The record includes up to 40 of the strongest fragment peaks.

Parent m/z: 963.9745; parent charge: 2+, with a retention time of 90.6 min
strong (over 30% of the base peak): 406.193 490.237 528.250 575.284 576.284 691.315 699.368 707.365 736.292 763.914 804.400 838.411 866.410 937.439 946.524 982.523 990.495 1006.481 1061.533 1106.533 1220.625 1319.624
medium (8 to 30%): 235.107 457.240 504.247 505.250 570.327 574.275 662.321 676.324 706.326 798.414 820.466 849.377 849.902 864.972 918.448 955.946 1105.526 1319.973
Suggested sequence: SFQEFNLASVLYYAM(ox)K
Estimated confidence: strong
Formula: C90H131N19O26S
Precursor mass error: +5.8 ppm
Matched intensity: 41%
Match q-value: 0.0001
From protein: ATP synthase subunit gamma, mitochondrial (EDS130_LOCUS44358, A0A815VB09)
Order not shown by the fragments: S1-F2, Q3-L7, S9-V10, Y13-K16
Ion assignments: {"b2": 235.107, "EFNL internal": 504.247, "y4": 528.250, "y5": 691.315, "b6-NH3": 736.292, "y6": 804.400, "y14-NH3²⁺": 838.411, "b7-NH3": 849.377, "b7": 866.410, "b8": 937.439, "y8": 990.495, "b9-H2O": 1006.481, "y9": 1061.533, "b10-H2O": 1105.526, "b10-NH3": 1106.533}

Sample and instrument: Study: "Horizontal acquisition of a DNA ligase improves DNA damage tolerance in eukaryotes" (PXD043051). Origin (species): Adineta vaga. Proteolytic enzyme: trypsin. For these measurements the instrument was timsTOF Pro.